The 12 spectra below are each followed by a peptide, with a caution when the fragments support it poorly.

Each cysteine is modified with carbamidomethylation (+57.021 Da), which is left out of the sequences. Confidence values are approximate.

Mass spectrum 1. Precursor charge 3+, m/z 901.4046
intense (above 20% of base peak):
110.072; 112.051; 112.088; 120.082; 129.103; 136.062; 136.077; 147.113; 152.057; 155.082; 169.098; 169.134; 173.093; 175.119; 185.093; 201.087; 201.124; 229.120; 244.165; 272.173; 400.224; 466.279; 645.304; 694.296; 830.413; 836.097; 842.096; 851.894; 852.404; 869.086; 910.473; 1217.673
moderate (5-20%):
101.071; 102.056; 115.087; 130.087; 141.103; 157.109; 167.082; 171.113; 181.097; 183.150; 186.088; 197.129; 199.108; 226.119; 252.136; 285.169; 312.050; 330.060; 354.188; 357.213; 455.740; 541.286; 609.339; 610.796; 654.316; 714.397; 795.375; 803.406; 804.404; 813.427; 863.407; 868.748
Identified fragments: 175.119 is y1; 813.427 is y8; 910.473 is y9; 455.740 is y9^2+; 1217.673 is y12; 609.339 is y12^2+; 285.169 is b2; 157.109 is y1-H2O; 354.188 is b3-H3PO4; 610.796 is b10-H3PO4^2+; 694.296 is b11-H3PO4^2+; 868.748 is precursor-H3PO4^3+; 101.071 is immonium Q; 102.056 is immonium E; 112.088 is immonium R-NH3; 136.077 is immonium Y; 869.086 is precursor-H3PO4^3+ M+1
Rank 1: RQS[Phospho]YYEASPRS[Phospho]PPLPPASPSAQR
Confidence in the match: favoured
Runners-up: RQSYYEAS[Phospho]PRS[Phospho]PPLPPASPSAQR, outside chance
Same sequence; the site is what is uncertain.
Neutral mass: 2701.192 Da

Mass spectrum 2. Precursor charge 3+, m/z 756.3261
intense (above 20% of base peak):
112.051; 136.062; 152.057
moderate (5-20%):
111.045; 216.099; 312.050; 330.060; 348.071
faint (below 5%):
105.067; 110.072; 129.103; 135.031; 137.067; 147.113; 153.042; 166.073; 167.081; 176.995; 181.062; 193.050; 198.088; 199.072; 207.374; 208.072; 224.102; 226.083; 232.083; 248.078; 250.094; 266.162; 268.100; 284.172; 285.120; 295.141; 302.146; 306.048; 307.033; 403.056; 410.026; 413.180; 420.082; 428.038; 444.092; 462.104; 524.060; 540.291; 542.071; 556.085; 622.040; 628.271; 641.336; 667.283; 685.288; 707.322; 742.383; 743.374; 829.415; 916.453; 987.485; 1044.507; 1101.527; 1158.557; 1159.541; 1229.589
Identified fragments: 147.113 is y1; 284.172 is y2; 540.291 is y5; 641.336 is y6; 742.383 is y7; 829.415 is y8; 916.453 is y9; 987.485 is y10; 1044.507 is y11; 1101.527 is y12; 1158.557 is y13; 1229.589 is y14; 216.099 is b2; 129.103 is y1-H2O; 266.162 is y2-H2O; 198.088 is b2-H2O; 199.072 is b2-NH3; 285.120 is b3-H3PO4; 413.180 is b4-H3PO4; 628.271 is b7-H3PO4; 685.288 is b8-H3PO4; 110.072 is immonium H
Rank 1: SQS[Phospho]QSGAGPSAAGGGASSTTGAQHK
Confidence in the match: uncertain
Runners-up: SQSQS[Phospho]GAGPSAAGGGASSTTGAQHK, outside chance; SQSQSGAGPS[Phospho]AAGGGASSTTGAQHK, outside chance
Same sequence; the site is what is uncertain.
Neutral mass: 2265.956 Da

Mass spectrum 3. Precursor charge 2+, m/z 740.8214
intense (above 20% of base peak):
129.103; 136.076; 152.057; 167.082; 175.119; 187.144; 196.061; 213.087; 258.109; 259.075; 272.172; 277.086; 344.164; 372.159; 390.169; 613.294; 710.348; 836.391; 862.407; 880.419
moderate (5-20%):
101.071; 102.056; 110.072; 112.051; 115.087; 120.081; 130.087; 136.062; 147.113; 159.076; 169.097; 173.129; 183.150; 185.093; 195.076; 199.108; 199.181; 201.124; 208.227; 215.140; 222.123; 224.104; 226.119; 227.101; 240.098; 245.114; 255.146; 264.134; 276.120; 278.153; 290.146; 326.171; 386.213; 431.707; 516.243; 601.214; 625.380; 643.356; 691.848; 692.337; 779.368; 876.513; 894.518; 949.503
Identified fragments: 175.119 is y1; 290.146 is y2; 516.243 is y4; 613.294 is y5; 710.348 is y6; 277.086 is b2; 390.169 is b3; 692.337 is y6-H2O; 779.368 is y7-H3PO4; 880.419 is y8-H3PO4; 213.087 is b2-CH4SO; 259.075 is b2-H2O; 326.171 is b3-CH4SO; 372.159 is b3-H2O; 102.056 is a1; 187.144 is internal LT-CO; 199.108 is internal PE-CO; 215.140 is internal LT; 227.101 is internal PE
Rank 1: EM[Oxidation]LLTS[Phospho]PPPEDR
Confidence in the match: probable
Calculated monoisotopic mass: 1479.6317 Da; Precursor mass error: -2.3 ppm; Intensity explained: 48%; Backbone bonds with an ion: 7 of 11; Neutral mass: 1479.628 Da

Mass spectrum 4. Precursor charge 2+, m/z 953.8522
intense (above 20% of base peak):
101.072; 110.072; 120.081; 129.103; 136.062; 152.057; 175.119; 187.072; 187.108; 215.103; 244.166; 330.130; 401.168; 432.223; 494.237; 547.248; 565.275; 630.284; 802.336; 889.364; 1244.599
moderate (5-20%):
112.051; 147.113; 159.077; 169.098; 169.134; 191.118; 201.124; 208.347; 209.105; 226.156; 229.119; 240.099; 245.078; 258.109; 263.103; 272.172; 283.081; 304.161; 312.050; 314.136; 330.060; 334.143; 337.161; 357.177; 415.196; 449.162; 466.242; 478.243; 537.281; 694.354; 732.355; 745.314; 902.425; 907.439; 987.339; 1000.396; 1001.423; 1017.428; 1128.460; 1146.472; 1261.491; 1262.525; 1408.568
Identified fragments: 175.119 is y1; 304.161 is y2; 432.223 is y3; 547.248 is y4; 987.339 is y8; 215.103 is b2; 330.130 is b3; 401.168 is b4; 415.196 is y3-NH3; 630.284 is y5-H3PO4; 745.314 is y6-H3PO4; 802.336 is y7-H3PO4; 889.364 is y8-H3PO4; 1017.428 is y9-H3PO4; 1146.472 is y10-H3PO4; 1261.491 is y11-H3PO4; 1408.568 is y12-H3PO4; 187.108 is a2; 159.077 is internal DA-CO; 187.072 is internal DA; 240.099 is internal EQ-H2O; 245.078 is internal DE; 258.109 is internal EQ; 263.103 is internal FD; 334.143 is internal DAF; 101.072 is immonium Q; 120.081 is immonium F
Rank 1: DVDAFDEQSGDT[Phospho]DQER
Confidence in the match: secure
Calculated monoisotopic mass: 1905.6902 Da; Precursor mass error: -0.2 ppm; Intensity explained: 54%; Backbone bonds with an ion: 8 of 15; Neutral mass: 1905.690 Da

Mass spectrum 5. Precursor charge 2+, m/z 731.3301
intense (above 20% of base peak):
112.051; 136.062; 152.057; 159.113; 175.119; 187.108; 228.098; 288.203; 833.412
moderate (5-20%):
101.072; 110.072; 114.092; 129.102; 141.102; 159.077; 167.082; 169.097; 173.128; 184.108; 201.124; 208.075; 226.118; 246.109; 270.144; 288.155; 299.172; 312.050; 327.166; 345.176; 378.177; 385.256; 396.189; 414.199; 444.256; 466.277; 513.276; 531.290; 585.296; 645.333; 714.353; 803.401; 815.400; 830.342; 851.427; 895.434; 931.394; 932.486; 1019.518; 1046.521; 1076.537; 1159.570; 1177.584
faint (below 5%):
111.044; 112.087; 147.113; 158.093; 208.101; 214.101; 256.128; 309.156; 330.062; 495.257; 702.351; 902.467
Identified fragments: 175.119 is y1; 288.203 is y2; 830.342 is y7; 931.394 is y8; 187.108 is b2; 288.155 is b3; 345.176 is b4; 158.093 is y1-NH3; 444.256 is y4-H2O; 531.290 is y5-H2O; 645.333 is y6-H2O; 833.412 is y8-H3PO4; 932.486 is y9-H3PO4; 1019.518 is y10-H3PO4; 1076.537 is y11-H3PO4; 1177.584 is y12-H3PO4; 169.097 is b2-H2O; 270.144 is b3-H2O; 327.166 is b4-H2O; 414.199 is b5-H2O; 159.113 is a2; 159.077 is internal TG; 173.128 is internal VT-CO; 201.124 is internal VT; 228.098 is internal TGS-H2O; 246.109 is internal TGS; 112.087 is immonium R-NH3
Rank 1: SVTGSVTS[Phospho]NSSSLR
Confidence in the match: uncertain
Runners-up: SVTGSVTSNSSS[Phospho]LR, outside chance; SVTGSVTSNSS[Phospho]SLR, outside chance
Same sequence; the site is what is uncertain.
Neutral mass: 1460.646 Da

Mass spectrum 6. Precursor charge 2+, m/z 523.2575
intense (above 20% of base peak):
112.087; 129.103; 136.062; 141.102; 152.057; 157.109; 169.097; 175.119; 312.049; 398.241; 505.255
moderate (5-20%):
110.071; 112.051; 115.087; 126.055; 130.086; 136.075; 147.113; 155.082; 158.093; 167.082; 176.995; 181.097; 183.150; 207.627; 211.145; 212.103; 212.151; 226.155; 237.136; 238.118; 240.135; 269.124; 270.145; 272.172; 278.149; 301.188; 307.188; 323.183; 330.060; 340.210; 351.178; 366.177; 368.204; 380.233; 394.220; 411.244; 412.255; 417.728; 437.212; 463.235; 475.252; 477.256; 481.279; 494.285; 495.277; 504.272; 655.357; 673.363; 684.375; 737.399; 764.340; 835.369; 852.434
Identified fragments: 147.113 is y1; 301.188 is y3; 398.241 is y4; 764.340 is y7; 835.369 is y8; 211.145 is b2; 129.103 is y1-H2O; 130.086 is y1-NH3; 380.233 is y4-H2O; 481.279 is y5-H3PO4; 737.399 is y8-H3PO4; 417.728 is y9-H3PO4^2+; 183.150 is a2; 240.135 is internal PAA
Rank 1: LPAANT[Phospho]PPGK
Confidence in the match: secure
Calculated monoisotopic mass: 1044.5005 Da; Precursor mass error: -0.1 ppm; Intensity explained: 27%; Backbone bonds with an ion: 5 of 9; Neutral mass: 1044.500 Da

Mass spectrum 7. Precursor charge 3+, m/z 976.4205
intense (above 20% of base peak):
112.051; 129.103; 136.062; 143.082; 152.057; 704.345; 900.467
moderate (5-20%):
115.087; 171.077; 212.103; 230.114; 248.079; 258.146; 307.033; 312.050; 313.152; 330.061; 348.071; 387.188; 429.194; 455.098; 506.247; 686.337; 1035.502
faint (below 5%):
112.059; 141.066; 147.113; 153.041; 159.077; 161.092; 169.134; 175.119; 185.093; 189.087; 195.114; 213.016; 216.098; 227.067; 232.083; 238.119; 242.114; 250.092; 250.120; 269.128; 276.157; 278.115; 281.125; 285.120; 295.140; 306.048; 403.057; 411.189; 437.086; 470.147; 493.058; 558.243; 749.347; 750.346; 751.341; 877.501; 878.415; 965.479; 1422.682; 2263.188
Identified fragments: 147.113 is y1; 276.157 is y2; 506.247 is y4; 704.345 is y6; 900.467 is y8; 143.082 is b2; 230.114 is b3; 129.103 is y1-H2O; 258.146 is y2-H2O; 387.188 is y3-H2O; 686.337 is y6-H2O; 212.103 is b3-H2O; 313.152 is b4-H2O; 115.087 is a2; 558.243 is internal PTTEE
Rank 1: AASTNGSDSSATLKASTES[Phospho]T[Phospho]PVPTTEEK
Confidence in the match: outside chance
Runners-up: AASTNGS[Phospho]DSSATLKASTEST[Phospho]PVPTTEEK, outside chance; AASTNGSDSSATLKAS[Phospho]TEST[Phospho]PVPTTEEK, outside chance; AASTNGSDSSATLKAST[Phospho]EST[Phospho]PVPTTEEK, outside chance
Same sequence; the site is what is uncertain.
Neutral mass: 2926.240 Da

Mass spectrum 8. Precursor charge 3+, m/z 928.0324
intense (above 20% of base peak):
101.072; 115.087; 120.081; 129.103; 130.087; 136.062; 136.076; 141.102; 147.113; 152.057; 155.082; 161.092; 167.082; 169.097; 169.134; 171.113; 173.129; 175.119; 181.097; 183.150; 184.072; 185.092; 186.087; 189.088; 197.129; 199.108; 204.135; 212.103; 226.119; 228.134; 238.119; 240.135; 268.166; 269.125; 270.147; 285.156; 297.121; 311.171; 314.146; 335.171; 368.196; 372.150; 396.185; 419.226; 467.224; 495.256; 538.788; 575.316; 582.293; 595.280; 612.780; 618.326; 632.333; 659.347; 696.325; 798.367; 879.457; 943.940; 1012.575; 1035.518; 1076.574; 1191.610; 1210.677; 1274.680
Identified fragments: 147.113 is y1; 204.135 is y2; 419.226 is y4; 582.293 is y5; 798.367 is y7; 595.280 is y10^2+; 943.940 is y16^2+; 189.088 is b2; 129.103 is y1-H2O; 130.087 is y1-NH3; 372.150 is b4-H3PO4; 161.092 is a2; 101.072 is immonium Q; 120.081 is immonium F; 136.076 is immonium Y
Rank 1: TSNS[Phospho]MNT[Phospho]PNSERNPFFSEYSQGK
Confidence in the match: favoured
Runners-up: TS[Phospho]NSMNT[Phospho]PNSERNPFFSEYSQGK, outside chance
Same sequence; the site is what is uncertain.
Neutral mass: 2781.075 Da

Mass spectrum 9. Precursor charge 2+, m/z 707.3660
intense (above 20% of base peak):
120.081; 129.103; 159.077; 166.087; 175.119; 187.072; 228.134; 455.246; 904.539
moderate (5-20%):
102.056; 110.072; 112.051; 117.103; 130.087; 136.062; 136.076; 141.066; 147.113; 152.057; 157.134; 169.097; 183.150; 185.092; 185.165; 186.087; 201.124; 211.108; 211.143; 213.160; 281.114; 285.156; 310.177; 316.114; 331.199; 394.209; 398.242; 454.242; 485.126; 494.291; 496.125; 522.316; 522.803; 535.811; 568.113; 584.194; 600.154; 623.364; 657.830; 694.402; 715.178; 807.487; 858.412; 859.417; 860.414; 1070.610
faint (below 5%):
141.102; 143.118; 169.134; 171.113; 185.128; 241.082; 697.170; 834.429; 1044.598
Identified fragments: 175.119 is y1; 522.316 is y4; 623.364 is y5; 694.402 is y6; 807.487 is y7; 904.539 is y8; 657.830 is y11^2+; 228.134 is b2; 494.291 is y9-H3PO4^2+; 211.108 is b2-NH3; 110.072 is immonium H
Rank 1: VQTT[Phospho]PLATPHLR
Confidence in the match: probable
Calculated monoisotopic mass: 1412.7177 Da; Precursor mass error: -0.2 ppm; Intensity explained: 20%; Backbone bonds with an ion: 8 of 11; Neutral mass: 1412.717 Da

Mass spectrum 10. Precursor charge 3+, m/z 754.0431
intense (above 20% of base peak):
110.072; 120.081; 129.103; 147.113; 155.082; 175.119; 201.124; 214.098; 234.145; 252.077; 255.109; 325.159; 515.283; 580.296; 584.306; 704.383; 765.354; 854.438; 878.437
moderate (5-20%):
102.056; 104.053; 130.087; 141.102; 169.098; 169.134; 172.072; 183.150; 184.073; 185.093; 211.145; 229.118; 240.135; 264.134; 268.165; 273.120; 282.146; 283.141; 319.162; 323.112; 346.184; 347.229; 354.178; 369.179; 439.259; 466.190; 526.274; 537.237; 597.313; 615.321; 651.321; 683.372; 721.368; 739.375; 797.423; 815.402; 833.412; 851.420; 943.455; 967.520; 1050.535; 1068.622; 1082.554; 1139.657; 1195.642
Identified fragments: 147.113 is y1; 319.162 is y3; 515.283 is y5; 172.072 is b2; 273.120 is b3; 854.438 is b10; 967.520 is b11; 1195.642 is b13; 129.103 is y1-H2O; 130.087 is y1-NH3; 584.306 is y6-H3PO4; 683.372 is y7-H3PO4; 797.423 is y8-H3PO4; 1082.554 is y11-H3PO4; 255.109 is b3-H2O; 354.178 is b4-H2O; 739.375 is b9-H2O; 268.165 is internal GPL; 369.179 is internal PVGD; 439.259 is internal PLLD
Rank 1: NGTVGTLGGPLLDLGNVS[Phospho]PVGDK
Confidence in the match: secure
Calculated monoisotopic mass: 2259.1148 Da; Precursor mass error: -3.2 ppm; Intensity explained: 28%; Backbone bonds with an ion: 8 of 22; Neutral mass: 2259.107 Da

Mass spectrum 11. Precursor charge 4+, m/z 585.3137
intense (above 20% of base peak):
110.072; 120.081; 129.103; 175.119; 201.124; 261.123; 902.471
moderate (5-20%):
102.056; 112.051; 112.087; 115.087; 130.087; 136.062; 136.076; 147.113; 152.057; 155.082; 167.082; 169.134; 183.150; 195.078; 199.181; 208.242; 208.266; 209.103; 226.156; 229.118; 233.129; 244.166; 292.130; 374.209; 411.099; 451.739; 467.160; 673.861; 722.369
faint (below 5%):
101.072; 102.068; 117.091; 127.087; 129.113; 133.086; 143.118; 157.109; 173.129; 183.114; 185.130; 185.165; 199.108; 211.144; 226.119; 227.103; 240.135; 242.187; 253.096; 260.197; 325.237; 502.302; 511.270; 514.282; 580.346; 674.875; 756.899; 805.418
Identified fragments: 175.119 is y1; 240.135 is y6^3+; 805.418 is y7; 902.471 is y8; 451.739 is y8^2+; 673.861 is y12^2+; 157.109 is y1-H2O; 756.899 is y14-H3PO4^2+; 169.134 is b3-H2O^2+; 199.181 is a2; 374.209 is internal PYL; 502.302 is internal LKPY; 101.072 is immonium Q; 102.056 is immonium E; 110.072 is immonium H; 112.087 is immonium R-NH3; 129.113 is immonium R; 136.076 is immonium Y
Rank 1: LLKPYLPS[Phospho]PPLHPSEQASKR
Confidence in the match: favoured
Runners-up: LLKPY[Phospho]LPSPPLHPSEQASKR, outside chance
Same sequence; the site is what is uncertain.
Neutral mass: 2337.226 Da

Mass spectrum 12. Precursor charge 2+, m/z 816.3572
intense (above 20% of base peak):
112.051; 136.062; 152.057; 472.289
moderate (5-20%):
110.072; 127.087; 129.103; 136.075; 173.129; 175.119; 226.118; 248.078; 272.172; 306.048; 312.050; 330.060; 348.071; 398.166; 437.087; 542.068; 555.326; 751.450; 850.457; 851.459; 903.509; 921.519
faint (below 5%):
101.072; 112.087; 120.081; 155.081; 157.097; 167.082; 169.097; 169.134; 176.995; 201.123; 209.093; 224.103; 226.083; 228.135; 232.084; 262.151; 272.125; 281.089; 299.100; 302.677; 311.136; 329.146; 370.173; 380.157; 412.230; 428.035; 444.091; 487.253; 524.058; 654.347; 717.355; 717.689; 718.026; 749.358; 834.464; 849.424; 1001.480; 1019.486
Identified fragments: 175.119 is y1; 262.151 is y2; 472.289 is y4; 849.424 is y7; 157.097 is b2; 272.125 is b3; 329.146 is b4; 555.326 is y5-H3PO4; 751.450 is y7-H3PO4; 1019.486 is y9-H2O; 311.136 is b4-H2O; 398.166 is b5-H3PO4; 129.103 is a2; 112.087 is immonium R-NH3
Rank 1: VGDGS[Phospho]VSTPVT[Phospho]PISR
Confidence in the match: uncertain
Runners-up: VGDGSVS[Phospho]TPVT[Phospho]PISR, outside chance; VGDGSVST[Phospho]PVT[Phospho]PISR, outside chance
Same sequence; the site is what is uncertain.
Neutral mass: 1630.700 Da

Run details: The sample derives from Neurospora crassa. Peptides were produced with trypsin as the protease. MS/MS acquired on Q Exactive.